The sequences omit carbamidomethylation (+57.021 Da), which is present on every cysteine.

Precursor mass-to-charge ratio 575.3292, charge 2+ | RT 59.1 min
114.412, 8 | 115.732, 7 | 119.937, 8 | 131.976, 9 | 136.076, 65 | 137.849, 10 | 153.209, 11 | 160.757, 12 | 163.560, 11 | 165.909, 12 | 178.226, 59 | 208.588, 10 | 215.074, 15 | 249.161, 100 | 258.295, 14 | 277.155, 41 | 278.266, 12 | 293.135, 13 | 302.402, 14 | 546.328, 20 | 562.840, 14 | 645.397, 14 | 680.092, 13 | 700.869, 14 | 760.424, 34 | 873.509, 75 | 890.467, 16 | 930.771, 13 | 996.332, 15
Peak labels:
ion	m/z
y5	546.33
y6 +V	645.40
y7 +D	760.42
y8 +L	873.51
b2 +YI	277.16
b8	890.47
a2	249.16
imm(Y)	136.08
Ranking:
1. YILDVASQIK (prob. 99%)
Monoisotopic mass: 1148.6441 Da
Precursor error: -0.2 ppm
Protein match: E1 ubiquitin-activating enzyme (PBANKA_1440700, A0A509AV22)
Location: 823-832
Protein's organism: Plasmodium berghei
Order taken from the database: Y1-I2, A6-Q8, I9-K10

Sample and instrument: Organism: Plasmodium berghei ANKA. Sample conditions: strain: ANKA. The protease here was trypsin. The instrument was Orbitrap Fusion Lumos.